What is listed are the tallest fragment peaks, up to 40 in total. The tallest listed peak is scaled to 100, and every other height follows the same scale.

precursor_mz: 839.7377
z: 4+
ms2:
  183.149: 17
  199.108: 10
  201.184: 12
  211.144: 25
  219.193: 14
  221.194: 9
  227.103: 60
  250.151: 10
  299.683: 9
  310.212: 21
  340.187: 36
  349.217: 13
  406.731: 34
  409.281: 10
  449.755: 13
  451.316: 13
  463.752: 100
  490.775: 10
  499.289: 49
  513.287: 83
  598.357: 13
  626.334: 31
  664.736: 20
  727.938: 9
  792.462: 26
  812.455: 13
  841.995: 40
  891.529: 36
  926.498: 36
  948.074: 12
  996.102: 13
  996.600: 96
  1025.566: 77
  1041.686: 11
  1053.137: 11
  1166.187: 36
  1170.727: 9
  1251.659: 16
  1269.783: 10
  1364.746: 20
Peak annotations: y1+ +K[iTRAQ8plex] at 451.316, y4+ +SAK[iTRAQ8plex] at 1041.686, y5+ +E at 1170.727, y6+ +V at 1269.783, y8++ +NA at 727.938, y9++ +E at 792.462, y10++ +V at 841.995, y11++ +V at 891.529, y12++ +L at 948.074, y13++ +P at 996.600, y13+++ at 664.736, y14++ +I at 1053.137, y16++ +PE at 1166.187, b2+ +[iTRAQ8plex]-GH at 499.289, b2++ at 250.151, b3+ +V at 598.357, b3++ at 299.683, b4++ +V at 349.217, b5+ +D at 812.455, b5++ at 406.731, b6+ +N at 926.498, b6++ at 463.752, b7+ +V at 1025.566, b7++ at 513.287, b9+ +PE at 1251.659, b9++ at 626.334, b10+ +I at 1364.746, internal IP-CO at 183.149, internal PE-CO at 199.108, internal IP at 211.144, internal PE at 227.103, internal PLV at 310.212, internal PEI at 340.187, internal PLVV at 409.281
Suggested sequence: [iTRAQ8plex]-GHVVDNVPEIPLVVENAVESAK[iTRAQ8plex]K[iTRAQ8plex]
Confidence: 99%
PTMs: an iTRAQ 8-plex tag on the N-terminus, an iTRAQ 8-plex tag on K22 and an iTRAQ 8-plex tag on K23 | Chemical formula: C129[13C]21H251N38[15N]3O44 | Calculated monoisotopic mass: 3354.9279 Da | Bond coverage: 17 of 22 | Order not fixed by the main ion series: G1-H2, P8-E9, N16-A17, S20-K22

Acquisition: Sample: Phaeodactylum tricornutum. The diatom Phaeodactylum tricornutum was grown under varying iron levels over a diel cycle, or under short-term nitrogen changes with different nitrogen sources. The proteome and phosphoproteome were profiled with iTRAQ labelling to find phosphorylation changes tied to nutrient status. Recorded for this sample: material: cells; fraction: fraction 2. What were the spectra measured on? LTQ Orbitrap Velos.